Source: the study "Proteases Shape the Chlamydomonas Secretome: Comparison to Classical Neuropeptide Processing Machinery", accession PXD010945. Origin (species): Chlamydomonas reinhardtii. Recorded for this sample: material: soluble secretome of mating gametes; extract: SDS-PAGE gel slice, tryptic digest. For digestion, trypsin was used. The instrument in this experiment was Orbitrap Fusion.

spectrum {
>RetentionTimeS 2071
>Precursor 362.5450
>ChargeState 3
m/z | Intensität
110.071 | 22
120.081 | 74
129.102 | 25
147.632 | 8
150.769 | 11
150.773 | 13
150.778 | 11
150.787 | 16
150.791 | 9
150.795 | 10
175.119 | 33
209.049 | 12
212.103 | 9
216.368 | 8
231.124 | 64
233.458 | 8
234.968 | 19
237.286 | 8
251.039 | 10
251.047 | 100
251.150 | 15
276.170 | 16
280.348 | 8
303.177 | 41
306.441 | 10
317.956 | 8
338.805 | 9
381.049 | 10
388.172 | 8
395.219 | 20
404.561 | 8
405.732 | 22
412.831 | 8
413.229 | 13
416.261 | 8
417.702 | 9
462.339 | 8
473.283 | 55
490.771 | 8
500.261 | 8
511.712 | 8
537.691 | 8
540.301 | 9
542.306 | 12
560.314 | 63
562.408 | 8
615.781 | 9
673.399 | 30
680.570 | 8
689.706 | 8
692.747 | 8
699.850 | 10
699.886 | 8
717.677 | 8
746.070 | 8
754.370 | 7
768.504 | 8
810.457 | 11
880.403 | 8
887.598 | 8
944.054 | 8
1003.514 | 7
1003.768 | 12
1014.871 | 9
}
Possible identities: {"FKHLSGLQR": "99%"}
Elemental formula: C49H80N16O12; Precursor mass error: -0.9 ppm; Explained intensity: 42%; Bond coverage: 7 of 8; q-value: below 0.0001; Neutral mass: 1084.613 Da; Order not shown by the fragments: F1-K2
Explained peaks: imm(H) 110.071, imm(F) 120.081, y1 175.119, int. HL 251.150, b2 276.170, y2 303.177, b3-H2O 395.219, y7++ 405.732, b3 413.229, y3 416.261, y4 473.283, y5-H2O 542.306, y5 560.314, y6 673.399, y7 810.457